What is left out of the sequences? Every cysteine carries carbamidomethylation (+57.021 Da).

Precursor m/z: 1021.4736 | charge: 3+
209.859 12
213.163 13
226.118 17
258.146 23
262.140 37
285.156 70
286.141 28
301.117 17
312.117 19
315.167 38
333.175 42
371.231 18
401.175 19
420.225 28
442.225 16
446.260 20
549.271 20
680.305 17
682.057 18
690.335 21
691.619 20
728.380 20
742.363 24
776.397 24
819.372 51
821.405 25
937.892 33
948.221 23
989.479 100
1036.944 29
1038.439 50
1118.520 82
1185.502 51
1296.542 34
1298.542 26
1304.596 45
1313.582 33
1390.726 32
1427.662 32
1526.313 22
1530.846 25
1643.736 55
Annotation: y2 +DK (262.14) | y3 +A (333.18) | y4 +I (446.26) | y6 +DE (690.34) | y7 +E (819.37) | y9 +GL (989.48) | y10 +E (1118.52) | y11 +W (1304.60) | b3 +NSI (315.17) | b7 (776.40) | internal NVA (285.16)
Rank 1: NSIFTNVAETANGEYFWEGLEDEIADK
Confidence: good
Other possibilities: n/a
Formula: C136H196N32O49 | Monoisotopic mass: 3061.3829 Da | Mass error: +5.2 ppm | Cleavages seen: 10 of 26 | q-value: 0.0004 | Order not fixed by the main ion series: N1-I3, F4-V7, A8-F16, G19-L20, D22-E23, D26-K27

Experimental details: Peptides were generated by digestion with trypsin. Fragment ions were generated by HCD.